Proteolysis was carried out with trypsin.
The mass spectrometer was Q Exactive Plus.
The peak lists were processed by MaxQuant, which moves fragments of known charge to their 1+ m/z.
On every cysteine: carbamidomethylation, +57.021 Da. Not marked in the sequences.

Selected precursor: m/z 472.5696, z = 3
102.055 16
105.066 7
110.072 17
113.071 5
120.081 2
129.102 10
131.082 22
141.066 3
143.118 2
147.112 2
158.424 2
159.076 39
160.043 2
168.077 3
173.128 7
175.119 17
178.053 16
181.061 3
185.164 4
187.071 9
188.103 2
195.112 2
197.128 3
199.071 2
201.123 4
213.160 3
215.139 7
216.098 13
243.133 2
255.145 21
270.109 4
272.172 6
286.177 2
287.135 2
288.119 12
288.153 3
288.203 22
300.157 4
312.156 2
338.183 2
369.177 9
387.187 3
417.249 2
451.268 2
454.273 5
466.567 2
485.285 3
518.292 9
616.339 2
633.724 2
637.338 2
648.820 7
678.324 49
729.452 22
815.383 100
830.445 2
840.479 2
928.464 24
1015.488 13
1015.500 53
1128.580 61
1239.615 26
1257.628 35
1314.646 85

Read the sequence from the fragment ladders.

Precursor m/z 472.5696 at 3+ works out to 1414.687 Da neutral mass.

Take water plus a proton (19.018) as the start and read the y series from the C-terminus:
y1 175.119: +156.101 = R
y2 288.203: +113.084 = L/I
y3 417.249: +129.046 = E
y4 518.292: +101.043 = T
y5 678.324: +160.032 = C(+57.02)
y6 815.383: +137.059 = H
y7 928.464: +113.081 = L/I
y8 1015.500: +87.036 = S
y9 1128.580: +113.080 = L/I
y10 1257.628: +129.048 = E
y11 1314.646: +57.018 = G
Beyond the last y ion, up to the whole peptide (MH+): 101.05 = T

Stepping through the b ions from the N-terminus, beginning from a proton (1.007):
b2 159.076: +158.069 = a gap that could be A + S, or G + T
b3 288.119: +129.043 = E

The matching sequence is TGELSIHCTELR, which has a calculated mass of 1414.687 Da. Note that the steps do not separate L from I.

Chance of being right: 0.99
Peak annotations: [(175.119, "y1"), (288.203, "y2"), (417.249, "y3"), (518.292, "y4"), (678.324, "y5"), (815.383, "y6"), (928.464, "y7"), (1015.500, "y8"), (1128.580, "y9"), (1257.628, "y10"), (1314.646, "y11"), (159.076, "b2"), (288.119, "b3"), (1239.615, "y10-H2O"), (648.820, "y11-H2O 2+"), (141.066, "b2-H2O"), (270.109, "b3-H2O"), (131.082, "a2"), (466.567, "precursor-H2O 3+"), (173.128, "internal-LS-CO"), (187.071, "internal-GE"), (201.123, "internal-LS"), (215.139, "internal-EL-CO"), (243.133, "internal-EL"), (300.157, "internal-GEL"), (338.183, "internal-SIH"), (387.187, "internal-GELS"), (451.268, "internal-LSIH"), (102.055, "E immonium"), (110.072, "H immonium")]